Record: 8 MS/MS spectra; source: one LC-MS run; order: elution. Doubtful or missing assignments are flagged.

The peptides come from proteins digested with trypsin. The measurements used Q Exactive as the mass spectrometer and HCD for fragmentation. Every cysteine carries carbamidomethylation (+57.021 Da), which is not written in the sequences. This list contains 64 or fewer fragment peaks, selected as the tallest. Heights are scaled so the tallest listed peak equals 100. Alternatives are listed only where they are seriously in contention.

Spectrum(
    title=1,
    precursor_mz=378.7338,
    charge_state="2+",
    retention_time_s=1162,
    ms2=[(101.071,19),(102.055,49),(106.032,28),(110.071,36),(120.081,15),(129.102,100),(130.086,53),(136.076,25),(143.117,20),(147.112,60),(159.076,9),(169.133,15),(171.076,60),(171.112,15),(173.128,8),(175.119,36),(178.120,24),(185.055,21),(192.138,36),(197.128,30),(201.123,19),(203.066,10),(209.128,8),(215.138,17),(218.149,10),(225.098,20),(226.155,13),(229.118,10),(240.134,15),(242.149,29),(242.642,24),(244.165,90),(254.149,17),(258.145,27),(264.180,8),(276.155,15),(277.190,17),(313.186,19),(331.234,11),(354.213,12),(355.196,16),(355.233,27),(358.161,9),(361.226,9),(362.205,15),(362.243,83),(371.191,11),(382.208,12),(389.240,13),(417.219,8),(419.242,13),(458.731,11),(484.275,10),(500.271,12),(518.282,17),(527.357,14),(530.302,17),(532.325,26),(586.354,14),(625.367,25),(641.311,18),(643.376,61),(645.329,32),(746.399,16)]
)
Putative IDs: {"LGTLQPK": 0.70, "something unlisted": 0.30}
Assigned peaks:
  101.071 imm(Q)
  129.102 y1-18
  130.086 y1-17
  143.117 a2
  147.112 y1
  171.112 b2
  226.155 y2-18
  244.165 y2
  254.149 b3-18
  313.186 y6-18^2+
  354.213 y3-18
  355.196 y3-17
  586.354 y5
  625.367 y6-18
  643.376 y6

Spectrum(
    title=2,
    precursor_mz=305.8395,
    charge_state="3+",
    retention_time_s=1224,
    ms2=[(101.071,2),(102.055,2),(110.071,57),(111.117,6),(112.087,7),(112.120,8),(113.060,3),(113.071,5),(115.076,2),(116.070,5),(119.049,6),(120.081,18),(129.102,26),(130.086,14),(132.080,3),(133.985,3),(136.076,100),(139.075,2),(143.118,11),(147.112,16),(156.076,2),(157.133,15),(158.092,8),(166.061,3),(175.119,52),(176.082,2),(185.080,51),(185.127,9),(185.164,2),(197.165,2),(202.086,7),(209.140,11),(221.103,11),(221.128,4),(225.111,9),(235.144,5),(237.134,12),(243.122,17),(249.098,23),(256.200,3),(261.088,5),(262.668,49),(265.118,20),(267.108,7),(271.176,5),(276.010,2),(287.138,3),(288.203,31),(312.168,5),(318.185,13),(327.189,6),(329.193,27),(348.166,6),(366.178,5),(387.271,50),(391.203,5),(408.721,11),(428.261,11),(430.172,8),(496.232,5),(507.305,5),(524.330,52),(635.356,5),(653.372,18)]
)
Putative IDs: {"VYEHVLR": 0.99}
Mass error: -0.8 ppm
Assigned peaks:
  102.055 imm(E)
  110.071 imm(H)
  112.087 imm(R-17)
  136.076 imm(Y)
  158.092 y1-17
  175.119 y1
  209.140 internal HV-28
  235.144 a2
  237.134 internal HV
  249.098 internal EH-18
  262.668 y4^2+
  267.108 internal EH
  271.176 y2-17
  288.203 y2
  318.185 y5-18^2+
  327.189 y5^2+
  348.166 internal EHV-18
  366.178 internal EHV
  387.271 y3
  408.721 y6^2+
  430.172 internal YEH
  507.305 y4-17
  524.330 y4
  635.356 y5-18
  653.372 y5

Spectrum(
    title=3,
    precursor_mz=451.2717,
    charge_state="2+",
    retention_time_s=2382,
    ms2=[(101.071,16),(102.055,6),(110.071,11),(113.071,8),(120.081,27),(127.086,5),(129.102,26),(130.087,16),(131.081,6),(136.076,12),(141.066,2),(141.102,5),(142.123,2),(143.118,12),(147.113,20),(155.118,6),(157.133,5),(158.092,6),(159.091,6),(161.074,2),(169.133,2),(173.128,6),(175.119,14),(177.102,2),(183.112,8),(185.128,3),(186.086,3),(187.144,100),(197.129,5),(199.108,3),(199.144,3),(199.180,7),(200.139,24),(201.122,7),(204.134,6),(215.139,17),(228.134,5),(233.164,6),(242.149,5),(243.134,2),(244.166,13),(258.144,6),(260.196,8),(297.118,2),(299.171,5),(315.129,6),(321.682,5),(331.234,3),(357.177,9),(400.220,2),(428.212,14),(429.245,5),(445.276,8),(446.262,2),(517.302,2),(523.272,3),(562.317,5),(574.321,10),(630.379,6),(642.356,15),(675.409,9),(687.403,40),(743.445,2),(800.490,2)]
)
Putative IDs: {"TLLENAIK": 0.99}
Mass error: +0.9 ppm
Assigned peaks:
  102.055 imm(E)
  129.102 y1-18
  130.087 y1-17
  147.113 y1
  187.144 a2
  197.129 b2-18
  215.139 b2
  260.196 y2
  297.118 internal ENA-18
  299.171 internal NAI
  315.129 internal ENA
  331.234 y3
  357.177 internal LEN
  428.212 internal LENA
  445.276 y4
  574.321 y5
  687.403 y6
  800.490 y7

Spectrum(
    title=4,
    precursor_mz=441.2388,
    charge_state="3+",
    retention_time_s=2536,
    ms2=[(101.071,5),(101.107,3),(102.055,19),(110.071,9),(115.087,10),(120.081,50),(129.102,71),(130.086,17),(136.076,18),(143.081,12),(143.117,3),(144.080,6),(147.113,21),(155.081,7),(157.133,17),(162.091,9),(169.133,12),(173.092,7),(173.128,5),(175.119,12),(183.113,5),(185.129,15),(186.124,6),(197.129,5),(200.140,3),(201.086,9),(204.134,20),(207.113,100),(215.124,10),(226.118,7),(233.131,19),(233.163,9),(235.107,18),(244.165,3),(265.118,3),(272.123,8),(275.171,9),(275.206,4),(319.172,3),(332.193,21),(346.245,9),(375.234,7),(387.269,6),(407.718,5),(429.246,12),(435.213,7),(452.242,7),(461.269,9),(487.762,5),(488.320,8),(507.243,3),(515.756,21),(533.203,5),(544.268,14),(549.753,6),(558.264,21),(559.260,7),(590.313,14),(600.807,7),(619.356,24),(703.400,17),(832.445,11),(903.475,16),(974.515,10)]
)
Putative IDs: {"SFIAAEIEDAKK": 0.99}
Mass error: +1.5 ppm
Assigned peaks:
  101.107 imm(K)
  102.055 imm(E)
  120.081 imm(F)
  129.102 y1-18
  130.086 y1-17
  147.113 y1
  207.113 a2
  235.107 b2
  272.123 internal AAE
  275.206 y2
  346.245 y3
  407.718 y7-18^2+
  452.242 y8^2+
  461.269 y4
  487.762 y9^2+
  590.313 y5
  703.400 y6
  832.445 y7
  903.475 y8
  974.515 y9

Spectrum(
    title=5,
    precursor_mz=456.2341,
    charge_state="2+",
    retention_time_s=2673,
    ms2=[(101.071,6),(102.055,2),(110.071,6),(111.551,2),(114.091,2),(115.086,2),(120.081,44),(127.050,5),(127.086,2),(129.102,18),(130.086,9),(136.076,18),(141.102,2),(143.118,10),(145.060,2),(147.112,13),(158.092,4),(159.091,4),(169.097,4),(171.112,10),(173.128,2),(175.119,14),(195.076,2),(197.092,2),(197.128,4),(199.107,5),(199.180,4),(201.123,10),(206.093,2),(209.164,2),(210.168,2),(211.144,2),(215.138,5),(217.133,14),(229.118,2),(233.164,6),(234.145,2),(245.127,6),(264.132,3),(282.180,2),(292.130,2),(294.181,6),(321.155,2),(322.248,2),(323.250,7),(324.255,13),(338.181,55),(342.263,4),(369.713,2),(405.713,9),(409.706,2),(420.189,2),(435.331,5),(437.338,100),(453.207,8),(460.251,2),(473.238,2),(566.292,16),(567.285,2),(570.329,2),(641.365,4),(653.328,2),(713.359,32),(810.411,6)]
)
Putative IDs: {"TPFLDYR": 0.99}
Mass error: -1.3 ppm
Assigned peaks:
  120.081 imm(F)
  136.076 imm(Y)
  158.092 y1-17
  171.112 a2
  175.119 y1
  199.107 b2
  201.123 internal LD-28
  217.133 internal PF-28
  229.118 internal LD
  245.127 internal PF
  321.155 y2-17
  338.181 y2
  405.713 y6^2+
  453.207 y3
  473.238 internal PFLD
  566.292 y4
  713.359 y5
  810.411 y6

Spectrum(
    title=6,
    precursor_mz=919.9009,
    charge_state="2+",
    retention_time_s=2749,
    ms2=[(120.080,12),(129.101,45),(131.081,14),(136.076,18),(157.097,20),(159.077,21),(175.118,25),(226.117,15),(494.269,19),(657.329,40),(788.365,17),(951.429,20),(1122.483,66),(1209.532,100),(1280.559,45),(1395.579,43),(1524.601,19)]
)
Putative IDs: {"GVSAEDASGNYMYYGVR": 0.99}
Mass error: -3.7 ppm
Assigned peaks:
  129.101 a2
  131.081 internal SA-28
  136.076 imm(Y)
  157.097 b2
  159.077 internal SA
  175.118 y1
  226.117 b3-18
  494.269 y4
  657.329 y5
  788.365 y6
  951.429 y7
  1122.483 y9
  1209.532 y10
  1280.559 y11
  1395.579 y12
  1524.601 y13

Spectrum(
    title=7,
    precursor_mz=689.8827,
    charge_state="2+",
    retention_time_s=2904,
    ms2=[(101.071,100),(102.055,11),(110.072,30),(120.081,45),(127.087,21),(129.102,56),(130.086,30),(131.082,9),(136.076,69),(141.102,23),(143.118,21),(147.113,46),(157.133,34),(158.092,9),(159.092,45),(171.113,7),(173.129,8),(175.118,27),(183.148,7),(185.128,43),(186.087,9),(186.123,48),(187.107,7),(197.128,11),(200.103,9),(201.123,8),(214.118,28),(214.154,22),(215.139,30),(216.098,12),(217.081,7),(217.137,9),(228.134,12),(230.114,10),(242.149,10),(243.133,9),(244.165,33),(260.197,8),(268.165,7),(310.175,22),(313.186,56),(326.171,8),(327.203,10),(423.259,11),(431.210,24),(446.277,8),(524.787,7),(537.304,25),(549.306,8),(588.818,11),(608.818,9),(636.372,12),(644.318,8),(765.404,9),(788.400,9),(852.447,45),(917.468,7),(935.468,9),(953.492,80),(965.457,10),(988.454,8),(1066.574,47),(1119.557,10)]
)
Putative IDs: {"LAQLTSEVNLYK": 0.99}
Mass error: +0.3 ppm
Assigned peaks:
  101.071 imm(Q)
  102.055 imm(E)
  129.102 y1-18
  130.086 y1-17
  136.076 imm(Y)
  147.113 y1
  157.133 a2
  185.128 b2
  186.123 internal VN-28
  197.128 internal LT-18
  200.103 internal AQ
  214.118 internal VN
  214.154 internal QL-28
  215.139 internal LT
  217.081 internal SE
  228.134 internal NL
  242.149 internal QL
  310.175 y2
  313.186 b3
  327.203 internal VNL
  423.259 y3
  431.210 internal LTSE
  524.787 y9-18^2+
  537.304 y4
  588.818 y10-18^2+
  636.372 y5
  765.404 y6
  852.447 y7
  953.492 y8
  1066.574 y9

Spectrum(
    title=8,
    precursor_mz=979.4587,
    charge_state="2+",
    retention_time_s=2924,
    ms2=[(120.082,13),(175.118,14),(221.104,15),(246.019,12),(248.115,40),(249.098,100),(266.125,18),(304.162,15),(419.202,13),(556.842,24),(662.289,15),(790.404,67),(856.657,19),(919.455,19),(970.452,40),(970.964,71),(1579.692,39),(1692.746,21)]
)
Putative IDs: {"QHIGDQCSIEPLFEER": 0.90}
Mass error: +1.5 ppm
Assigned peaks:
  120.082 imm(F)
  175.118 y1
  248.115 b2-18
  249.098 b2-17
  266.125 b2
  304.162 y2
  419.202 b4-17
  662.289 b6-17
  790.404 y6
  919.455 y7
  970.452 prec-18^2+
  1579.692 y13